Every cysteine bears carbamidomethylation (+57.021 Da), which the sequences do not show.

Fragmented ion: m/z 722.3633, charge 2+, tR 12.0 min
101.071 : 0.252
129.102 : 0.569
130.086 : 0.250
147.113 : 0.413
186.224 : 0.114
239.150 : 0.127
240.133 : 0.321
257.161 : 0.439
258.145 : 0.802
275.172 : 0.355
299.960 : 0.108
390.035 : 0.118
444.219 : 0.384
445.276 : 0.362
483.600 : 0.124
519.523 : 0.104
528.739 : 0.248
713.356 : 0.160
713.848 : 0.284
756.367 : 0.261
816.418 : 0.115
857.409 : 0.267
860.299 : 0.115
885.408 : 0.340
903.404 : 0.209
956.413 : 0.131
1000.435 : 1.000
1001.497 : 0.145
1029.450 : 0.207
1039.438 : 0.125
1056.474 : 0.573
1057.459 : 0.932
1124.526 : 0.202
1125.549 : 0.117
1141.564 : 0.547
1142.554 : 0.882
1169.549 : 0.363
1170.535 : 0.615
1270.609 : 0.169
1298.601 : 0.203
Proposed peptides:
#1 TGERPSQENGIQK, very high, 99%
Modified residues: none
Formula: C58H98N20O23
Monoisotopic mass: 1442.7114 Da
Precursor mass error: +0.5 ppm
Intensity explained: 54%
Bonds covered: 8 of 12
Precursor neutral mass: 1442.712 Da
Order not shown by the fragments: T1-R4, P5-S6
Fragment ions: {"imm Q": 101.071, "y1-H2O": 129.102, "y1-NH3": 130.086, "y1": 147.113, "y2-H2O": 257.161, "y2-NH3": 258.145, "y2": 275.172, "b4": 444.219, "y4": 445.276, "b10(2+)": 528.739, "precursor-H2O(2+)": 713.356, "precursor-NH3(2+)": 713.848, "b7": 756.367, "y7": 816.418, "a8": 857.409, "b8": 885.408, "b10-NH3": 1039.438, "b10": 1056.474, "a11": 1141.564, "b11": 1169.549}

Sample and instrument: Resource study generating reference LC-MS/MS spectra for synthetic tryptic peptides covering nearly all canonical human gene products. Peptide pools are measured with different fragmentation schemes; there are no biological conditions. Recorded for this sample: run type: standard. Fragmented by HCD. The peptides are synthetic standards.